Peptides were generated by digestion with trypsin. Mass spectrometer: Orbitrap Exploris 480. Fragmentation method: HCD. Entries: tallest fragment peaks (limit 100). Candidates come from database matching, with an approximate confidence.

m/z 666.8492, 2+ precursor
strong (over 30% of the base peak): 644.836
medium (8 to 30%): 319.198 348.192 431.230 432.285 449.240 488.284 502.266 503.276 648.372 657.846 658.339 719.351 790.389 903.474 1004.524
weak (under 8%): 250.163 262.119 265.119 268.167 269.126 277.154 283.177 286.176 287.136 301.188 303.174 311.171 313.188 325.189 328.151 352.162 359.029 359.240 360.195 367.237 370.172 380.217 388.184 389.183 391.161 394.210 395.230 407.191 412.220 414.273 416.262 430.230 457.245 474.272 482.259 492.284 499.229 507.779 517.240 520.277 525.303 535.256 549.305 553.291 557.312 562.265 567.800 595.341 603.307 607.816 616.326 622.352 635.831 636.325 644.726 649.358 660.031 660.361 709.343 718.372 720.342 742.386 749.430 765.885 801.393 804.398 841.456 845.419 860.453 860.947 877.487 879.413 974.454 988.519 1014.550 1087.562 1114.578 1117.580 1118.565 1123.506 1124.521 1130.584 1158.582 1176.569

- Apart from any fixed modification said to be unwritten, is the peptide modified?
  None to report.

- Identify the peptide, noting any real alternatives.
  AGSLTLAGMDAVAR [very strong, 99%]

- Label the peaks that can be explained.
  658.339 [parent-NH3^2], 790.389 [y8], 719.351 [y7], 657.846 [parent-H2O^2], 903.474 [y9], 1004.524 [y10], 1158.582 [b13], 525.303 [b6-H2O], 416.262 [y4], 1130.584 [a13], 412.220 [b5-H2O], 430.230 [b5], 311.171 [b4-H2O]